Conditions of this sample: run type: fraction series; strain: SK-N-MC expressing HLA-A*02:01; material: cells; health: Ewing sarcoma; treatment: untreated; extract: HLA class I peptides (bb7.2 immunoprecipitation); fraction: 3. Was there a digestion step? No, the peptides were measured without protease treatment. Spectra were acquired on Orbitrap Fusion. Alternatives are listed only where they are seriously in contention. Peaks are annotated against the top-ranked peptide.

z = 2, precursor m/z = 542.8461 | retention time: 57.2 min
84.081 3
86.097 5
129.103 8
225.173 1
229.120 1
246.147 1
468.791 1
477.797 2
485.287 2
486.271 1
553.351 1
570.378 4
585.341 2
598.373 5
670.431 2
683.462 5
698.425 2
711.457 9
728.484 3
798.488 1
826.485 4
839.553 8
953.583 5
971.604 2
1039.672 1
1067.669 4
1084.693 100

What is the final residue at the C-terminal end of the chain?
L/I (leucine or isoleucine).

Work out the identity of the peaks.
246.147 y2 | 485.287 b4 | 598.373 b5 | 711.457 b6 | 839.553 b7 | 229.120 y2-NH3 | 468.791 b8-NH3++ | 570.378 a5 | 683.462 a6 | 1084.693 prec | 84.081 K-NH3 immonium | 86.097 L/I immonium

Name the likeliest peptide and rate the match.
RLQSLIKNI (confident)

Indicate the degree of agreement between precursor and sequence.
Theoretical m/z 542.8455; mass error +1.1 ppm.

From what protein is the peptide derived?
Helicase-like transcription factor (HLTF, Q14527), residues 632 to 640.

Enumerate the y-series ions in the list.
y2.

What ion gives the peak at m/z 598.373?
The peak at m/z 598.373 is the ion b5, which here means the first 5 residues (RLQSL), charge 1+.